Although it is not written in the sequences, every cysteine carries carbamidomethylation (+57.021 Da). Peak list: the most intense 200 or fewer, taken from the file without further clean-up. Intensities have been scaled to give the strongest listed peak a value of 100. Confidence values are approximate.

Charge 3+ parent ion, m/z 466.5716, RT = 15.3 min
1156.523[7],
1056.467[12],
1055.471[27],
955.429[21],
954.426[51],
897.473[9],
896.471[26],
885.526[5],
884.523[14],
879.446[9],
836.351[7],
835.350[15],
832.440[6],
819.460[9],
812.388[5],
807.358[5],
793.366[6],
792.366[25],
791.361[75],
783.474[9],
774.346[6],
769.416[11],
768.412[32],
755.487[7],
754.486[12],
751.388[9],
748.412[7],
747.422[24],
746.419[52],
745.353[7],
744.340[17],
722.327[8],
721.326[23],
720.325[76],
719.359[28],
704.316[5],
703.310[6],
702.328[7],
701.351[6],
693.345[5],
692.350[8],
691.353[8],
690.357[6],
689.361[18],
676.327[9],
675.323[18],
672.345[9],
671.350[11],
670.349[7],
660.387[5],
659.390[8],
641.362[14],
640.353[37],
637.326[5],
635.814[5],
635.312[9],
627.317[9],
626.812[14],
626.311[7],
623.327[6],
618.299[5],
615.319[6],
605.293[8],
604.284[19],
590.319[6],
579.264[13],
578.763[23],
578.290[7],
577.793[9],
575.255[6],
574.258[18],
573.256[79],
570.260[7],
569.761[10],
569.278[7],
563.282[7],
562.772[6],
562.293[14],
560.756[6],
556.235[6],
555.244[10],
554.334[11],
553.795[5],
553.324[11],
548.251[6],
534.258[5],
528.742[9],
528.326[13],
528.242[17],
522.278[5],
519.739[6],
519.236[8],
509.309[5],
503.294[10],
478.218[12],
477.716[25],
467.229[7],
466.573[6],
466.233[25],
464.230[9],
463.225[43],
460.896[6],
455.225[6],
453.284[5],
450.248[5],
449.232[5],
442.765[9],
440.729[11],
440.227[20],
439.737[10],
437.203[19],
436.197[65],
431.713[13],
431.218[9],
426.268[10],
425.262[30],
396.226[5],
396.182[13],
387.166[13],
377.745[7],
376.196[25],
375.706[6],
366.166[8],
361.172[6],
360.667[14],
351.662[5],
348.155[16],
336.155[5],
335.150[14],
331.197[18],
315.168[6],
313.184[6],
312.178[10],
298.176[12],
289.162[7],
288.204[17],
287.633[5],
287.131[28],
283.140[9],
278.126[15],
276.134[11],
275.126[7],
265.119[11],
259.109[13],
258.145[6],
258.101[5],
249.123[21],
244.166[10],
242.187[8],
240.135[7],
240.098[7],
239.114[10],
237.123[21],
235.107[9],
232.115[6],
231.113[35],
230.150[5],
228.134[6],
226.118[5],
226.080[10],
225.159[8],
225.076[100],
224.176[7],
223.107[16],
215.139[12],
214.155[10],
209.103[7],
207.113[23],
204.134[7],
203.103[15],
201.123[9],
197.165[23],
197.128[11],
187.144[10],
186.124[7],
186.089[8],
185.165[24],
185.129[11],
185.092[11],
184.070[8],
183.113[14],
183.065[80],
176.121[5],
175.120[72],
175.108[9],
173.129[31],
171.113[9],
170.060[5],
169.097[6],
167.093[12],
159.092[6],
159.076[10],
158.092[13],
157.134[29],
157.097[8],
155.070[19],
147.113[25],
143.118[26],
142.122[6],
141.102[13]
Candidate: KLTTYAFHTCR [confident]
Modified residues: only the fixed ones
Chemical formula: C62H96N18O17S
Bond coverage: 10 of 10
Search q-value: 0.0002
Neutral mass: 1396.693 Da
Residues the ladder does not order: none
Peak labels: y(1)-NH3 = 158.09, y(1) = 175.12, y(1) iso1 = 176.12, b(2)-H2O = 224.18, b(2)-NH3 = 225.16, b(2) = 242.19, y(4)-H2O++ = 278.13, y(4)++ = 287.13, y(4)++ iso1 = 287.63, y(2) = 335.15, internal TYA = 336.16, internal TTY-H2O = 348.16, y(5)-H2O++ = 351.66, y(5)++ = 360.67, y(5)++ iso1 = 361.17, internal TTY = 366.17, y(6)++ = 396.18, y(3) = 436.20, internal TTYA = 437.20, p-NH3+++ = 460.90, p+++ = 466.57, y(7)++ = 477.72, y(7)++ iso1 = 478.22, y(8)-H2O++ = 519.24, y(8)-H2O++ iso1 = 519.74, y(8)++ = 528.24, y(8)++ iso1 = 528.74, y(4)-H2O = 555.24, y(4)-NH3 = 556.24, y(9)-H2O++ = 569.76, y(9)-H2O++ iso1 = 570.26, y(4) = 573.26, y(4) iso1 = 574.26, y(4) iso2 = 575.26, y(9)++ = 578.76, y(9)++ iso1 = 579.26, b(5)-NH3 = 590.32, y(10)++ = 635.31, y(10)++ iso1 = 635.81, y(5) = 720.33, y(5) iso1 = 721.33, y(5) iso2 = 722.33, y(6) = 791.36, y(6) iso1 = 792.37, y(6) iso2 = 793.37, y(7) = 954.43, y(7) iso1 = 955.43, y(8) = 1055.47, y(8) iso1 = 1056.47, y(9) = 1156.52

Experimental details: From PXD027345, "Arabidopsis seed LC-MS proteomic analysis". Organism(s): Arabidopsis thaliana. Sample details: strain: Columbia-0; material: germinating seeds; genotype: wild type; extract: total protein, chloroform/methanol precipitation, tryptic digest. The protease here was trypsin. For these measurements the instrument was Q Exactive HF and fragmentation was done by HCD.